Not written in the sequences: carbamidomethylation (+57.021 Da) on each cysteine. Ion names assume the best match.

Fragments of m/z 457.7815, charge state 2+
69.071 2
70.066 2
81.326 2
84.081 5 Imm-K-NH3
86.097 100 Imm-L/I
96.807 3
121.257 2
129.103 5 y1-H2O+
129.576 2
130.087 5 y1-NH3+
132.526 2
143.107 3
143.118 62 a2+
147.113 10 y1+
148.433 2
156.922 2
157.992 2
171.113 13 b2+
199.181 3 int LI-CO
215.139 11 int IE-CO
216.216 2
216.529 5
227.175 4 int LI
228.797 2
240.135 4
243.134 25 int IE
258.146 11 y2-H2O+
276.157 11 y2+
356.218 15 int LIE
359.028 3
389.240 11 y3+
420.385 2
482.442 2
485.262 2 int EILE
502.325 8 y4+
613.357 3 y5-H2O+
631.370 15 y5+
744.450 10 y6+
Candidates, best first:
1. GLIEILEK: 0.99
Monoisotopic mass: 913.5484 Da; Precursor error: +0.0 ppm; Intensity explained: 88%; Bond coverage: 6 of 7; Protein: Programmed cell death protein 5 (Pdcd5, P56812); Protein positions: 91-98; Order not fixed by the main ion series: G1-L2

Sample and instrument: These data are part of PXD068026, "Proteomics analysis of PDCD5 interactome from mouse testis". Biological source: Mus musculus. PDCD5 immunoprecipitation from testis; SDS-PAGE, in-gel reduction, alkylation and trypsin digestion; C18 StageTip cleanup; nano-LC on 25 cm C18 column, 30 min gradient; Q Exactive Plus, HCD, data-dependent acquisition. The sample: material: testis; genotype: wild type; extract: PDCD5 immunoprecipitate. Protein digestion was performed with trypsin. The mass spectrometer used for acquisition was Q Exactive Plus. Fragments with a clear isotope pattern were recalculated as singly charged ions.